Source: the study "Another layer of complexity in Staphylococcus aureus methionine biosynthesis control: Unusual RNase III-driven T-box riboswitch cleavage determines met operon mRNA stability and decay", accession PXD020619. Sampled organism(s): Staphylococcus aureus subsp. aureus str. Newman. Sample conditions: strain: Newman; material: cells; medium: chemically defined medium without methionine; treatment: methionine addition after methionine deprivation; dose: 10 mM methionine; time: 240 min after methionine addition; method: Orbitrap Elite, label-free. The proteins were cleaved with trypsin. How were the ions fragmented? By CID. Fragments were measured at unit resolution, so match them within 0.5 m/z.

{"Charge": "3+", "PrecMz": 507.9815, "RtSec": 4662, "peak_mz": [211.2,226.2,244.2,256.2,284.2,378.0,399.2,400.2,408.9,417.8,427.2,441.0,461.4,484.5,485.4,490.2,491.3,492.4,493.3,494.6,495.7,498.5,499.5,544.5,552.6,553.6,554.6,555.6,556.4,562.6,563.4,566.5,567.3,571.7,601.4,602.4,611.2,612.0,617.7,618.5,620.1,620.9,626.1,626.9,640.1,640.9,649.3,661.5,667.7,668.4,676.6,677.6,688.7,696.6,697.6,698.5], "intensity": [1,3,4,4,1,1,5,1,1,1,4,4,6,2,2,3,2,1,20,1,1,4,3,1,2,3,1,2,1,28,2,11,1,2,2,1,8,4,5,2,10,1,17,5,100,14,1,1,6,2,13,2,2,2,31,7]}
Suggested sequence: [Carbamidomethyl]-LIDRPIRPLFPK (highly likely)
Modifications: carbamidomethylation on the N-terminus
Molecular formula: C72H120N20O16
Calculated monoisotopic mass: 1520.9191 Da
Intensity explained: 51%
Bond coverage: 6 of 11
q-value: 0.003
Protein: Polyribonucleotide nucleotidyltransferase (pnp, A6QGH3)
Species: Staphylococcus aureus
Observed mass: 1520.923 Da
Order taken from the database: R4-R7, P8-L9, P11-K12
Peaks accounted for:
| m/z | ion |
|---|---|
| 244.2 | y2 |
| 601.4 | y5 |
| 562.6 | y9^2+ |
| 620.1 | y10^2+ |
| 676.6 | y11^2+ |
| 399.2 | b3 |
| 461.4 | b7^2+ |
| 566.5 | b9^2+ |
| 640.1 | b10^2+ |
| 226.2 | y2-H2O |
| 256.2 | a2 |
| 400.2 | b3 iso1 |